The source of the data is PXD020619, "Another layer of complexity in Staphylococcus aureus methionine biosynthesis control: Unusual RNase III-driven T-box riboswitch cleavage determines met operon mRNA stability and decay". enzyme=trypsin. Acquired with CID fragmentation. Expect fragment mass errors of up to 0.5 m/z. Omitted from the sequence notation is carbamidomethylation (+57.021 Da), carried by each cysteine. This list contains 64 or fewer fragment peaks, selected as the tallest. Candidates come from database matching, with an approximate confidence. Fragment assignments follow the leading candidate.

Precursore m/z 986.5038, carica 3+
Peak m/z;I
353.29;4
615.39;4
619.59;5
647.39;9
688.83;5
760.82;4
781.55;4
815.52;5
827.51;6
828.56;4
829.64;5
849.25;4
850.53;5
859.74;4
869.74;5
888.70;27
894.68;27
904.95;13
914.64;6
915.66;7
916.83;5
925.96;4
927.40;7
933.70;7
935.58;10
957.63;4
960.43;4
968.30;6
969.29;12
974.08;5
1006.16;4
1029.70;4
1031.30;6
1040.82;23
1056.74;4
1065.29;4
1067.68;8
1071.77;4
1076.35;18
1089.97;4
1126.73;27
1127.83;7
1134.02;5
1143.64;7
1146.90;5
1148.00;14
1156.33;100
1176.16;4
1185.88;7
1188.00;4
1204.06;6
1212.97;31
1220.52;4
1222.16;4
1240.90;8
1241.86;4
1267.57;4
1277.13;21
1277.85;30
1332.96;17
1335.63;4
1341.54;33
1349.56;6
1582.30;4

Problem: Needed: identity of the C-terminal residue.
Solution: K = lysine.

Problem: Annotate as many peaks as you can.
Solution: 615.39 [y5]; 815.52 [y7 +TV]; 914.64 [y8 +V]; 1029.70 [y9 +D]; 1126.73 [y10 +P]; 1240.90 [y11 +N]; 869.74 [y15++]; 933.70 [y16++ +Q]; 1040.82 [y18++ +VD]; 1076.35 [y19++ +A]; 1156.33 [y20++ +C]; 1212.97 [y21++ +I]; 1277.13 [y22++ +E]; 1341.54 [y23++ +Q]; 894.68 [y23+++]; 647.39 [b5]; 1220.52 [b10]; 1335.63 [b11 +D]; 859.74 [b14++ +FVK(+8.01)]; 888.70 [y23-H2O+++]; 960.43 [b8-NH3]; 1127.83 [y10 iso1]; 1241.86 [y11 iso1]

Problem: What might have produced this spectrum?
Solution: YLQEICAVDQDFVK(+8.01)NPDVTVEAFLK(+8.01)
Match probability: 99%
Lower-ranked matches: none found

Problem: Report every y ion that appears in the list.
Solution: y5, y7, y8, y9, y10, y11, y15, y16, y18, y19, y20, y21, y22 and y23.